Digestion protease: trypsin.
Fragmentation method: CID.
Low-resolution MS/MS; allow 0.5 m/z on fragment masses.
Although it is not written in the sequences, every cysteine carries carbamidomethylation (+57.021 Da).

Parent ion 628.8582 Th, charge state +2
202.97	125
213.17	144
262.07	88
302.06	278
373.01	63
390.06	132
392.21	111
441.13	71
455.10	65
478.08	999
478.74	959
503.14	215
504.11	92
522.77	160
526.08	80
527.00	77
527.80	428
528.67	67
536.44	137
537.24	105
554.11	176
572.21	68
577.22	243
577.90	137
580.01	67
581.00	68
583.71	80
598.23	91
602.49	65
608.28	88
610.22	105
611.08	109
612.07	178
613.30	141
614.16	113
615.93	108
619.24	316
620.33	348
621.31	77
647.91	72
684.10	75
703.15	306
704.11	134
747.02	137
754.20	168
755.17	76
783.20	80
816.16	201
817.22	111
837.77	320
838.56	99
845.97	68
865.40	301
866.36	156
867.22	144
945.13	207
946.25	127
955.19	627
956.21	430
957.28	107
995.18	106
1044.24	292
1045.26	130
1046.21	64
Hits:
  VLVELAELQDK [near certain]
Elemental formula: C56H97N13O19
Precursor mass error: -0.4 ppm
Backbone bonds with an ion: 7 of 10
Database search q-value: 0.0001
Observed mass: 1255.702 Da
Peak labels: 213.17 -> b2, 262.07 -> y2, 373.01 -> y3-NH3, 390.06 -> y3, 441.13 -> b4, 503.14 -> y4, 504.11 -> y4 13C, 522.77 -> y9++, 526.08 -> a5, 554.11 -> b5, 703.15 -> y6, 704.11 -> y6 13C, 754.20 -> b7, 755.17 -> b7 13C, 816.16 -> y7, 817.22 -> y7 13C, 945.13 -> y8, 946.25 -> y8 13C, 995.18 -> b9, 1044.24 -> y9, 1045.26 -> y9 13C